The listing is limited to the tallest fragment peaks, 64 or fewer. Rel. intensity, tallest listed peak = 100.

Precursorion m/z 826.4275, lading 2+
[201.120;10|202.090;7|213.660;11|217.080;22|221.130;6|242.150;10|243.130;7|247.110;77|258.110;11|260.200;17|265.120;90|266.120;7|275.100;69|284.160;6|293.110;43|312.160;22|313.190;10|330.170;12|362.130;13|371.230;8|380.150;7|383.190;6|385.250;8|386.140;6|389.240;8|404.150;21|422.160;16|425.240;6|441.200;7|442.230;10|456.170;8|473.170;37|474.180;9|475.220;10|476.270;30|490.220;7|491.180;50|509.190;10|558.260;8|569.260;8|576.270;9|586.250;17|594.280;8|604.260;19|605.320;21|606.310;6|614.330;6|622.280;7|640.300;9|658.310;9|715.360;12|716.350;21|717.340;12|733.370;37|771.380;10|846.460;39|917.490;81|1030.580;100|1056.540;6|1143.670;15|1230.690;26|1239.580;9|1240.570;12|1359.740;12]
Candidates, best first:
- EYESIIAIQESELK 99%
Modifications: none | Formula: C73H118N16O27 | Calculated mass: 1650.8352 Da | Intensity explained: 66% | Cleavages seen: 11 of 13 | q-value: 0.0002 | Protein: Nucleobindin-2 (Nucb2, Q9JI85)
Interpreted peaks: 260.200: y2 | 389.240: y3 | 476.270: y4 | 605.320: y5 | 733.370: y6 | 846.460: y7 | 917.490: y8 | 1030.580: y9 | 1143.670: y10 | 1230.690: y11 | 1359.740: y12 | 293.110: b2 | 422.160: b3 | 509.190: b4 | 622.280: b5 | 371.230: y3-18 | 715.360: y6-18 | 716.350: y6-17 | 275.100: b2-18 | 404.150: b3-18 | 491.180: b4-18 | 604.260: b5-18 | 717.340: b6-18 | 265.120: a2 | 594.280: a5 | 242.150: internal IQ | 258.110: internal QE | 313.190: internal AIQ | 442.230: internal AIQE

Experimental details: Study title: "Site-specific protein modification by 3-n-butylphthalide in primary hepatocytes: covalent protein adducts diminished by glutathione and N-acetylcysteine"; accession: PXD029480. Organism(s): Rattus norvegicus. Protease: trypsin. For these measurements the instrument was Q Exactive HF-X.